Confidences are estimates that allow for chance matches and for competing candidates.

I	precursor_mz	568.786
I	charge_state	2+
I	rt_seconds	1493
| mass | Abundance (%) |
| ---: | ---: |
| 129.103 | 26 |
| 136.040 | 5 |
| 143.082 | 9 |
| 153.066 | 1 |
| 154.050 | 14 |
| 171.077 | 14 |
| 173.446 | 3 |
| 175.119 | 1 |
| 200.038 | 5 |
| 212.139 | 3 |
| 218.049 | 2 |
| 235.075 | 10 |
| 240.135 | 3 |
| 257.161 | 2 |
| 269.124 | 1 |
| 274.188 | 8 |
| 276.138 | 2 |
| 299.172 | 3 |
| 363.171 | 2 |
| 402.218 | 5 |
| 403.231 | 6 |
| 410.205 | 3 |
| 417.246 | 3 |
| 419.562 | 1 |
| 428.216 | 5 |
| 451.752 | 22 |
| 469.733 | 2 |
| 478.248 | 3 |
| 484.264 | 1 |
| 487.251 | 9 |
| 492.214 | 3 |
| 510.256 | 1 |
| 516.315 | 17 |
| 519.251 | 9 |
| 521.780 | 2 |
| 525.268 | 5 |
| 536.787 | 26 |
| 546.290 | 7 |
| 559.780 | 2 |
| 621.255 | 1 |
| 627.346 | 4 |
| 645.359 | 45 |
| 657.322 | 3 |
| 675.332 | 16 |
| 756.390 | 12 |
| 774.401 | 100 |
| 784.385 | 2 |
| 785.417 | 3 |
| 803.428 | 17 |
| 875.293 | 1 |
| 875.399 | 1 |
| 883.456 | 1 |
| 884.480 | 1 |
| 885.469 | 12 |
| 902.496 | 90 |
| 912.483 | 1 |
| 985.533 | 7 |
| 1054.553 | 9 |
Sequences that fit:
1. SM(+15.99)KEELERV, confident
PTMs: oxidation on M2 | Calculated monoisotopic mass: 1135.5543 Da | From protein: Golgin subfamily B member 1 (GOLGB1, Q14789) | Observed mass: 1135.557 Da | Order taken from the database: R8-V9
Labelled peaks: [(274.188, "y2"), (403.231, "y3"), (516.315, "y4"), (645.359, "y5"), (774.401, "y6"), (902.496, "y7"), (451.752, "y7++"), (525.268, "y8++"), (235.075, "b2"), (363.171, "b3"), (492.214, "b4"), (621.255, "b5"), (257.161, "y2-NH3"), (627.346, "y5-H2O"), (756.390, "y6-H2O"), (884.480, "y7-H2O"), (885.469, "y7-NH3"), (985.533, "y8-CH4SO"), (171.077, "b2-CH4SO"), (299.172, "b3-CH4SO"), (428.216, "b4-CH4SO"), (536.787, "precursor-CH4SO++"), (559.780, "precursor-H2O++"), (276.138, "int. M(+15.99)K")]

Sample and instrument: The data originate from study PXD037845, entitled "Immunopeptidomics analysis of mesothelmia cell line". The sample is from Homo sapiens. No protease was used to prepare these peptides. Tandem mass spectra were obtained on Orbitrap Fusion.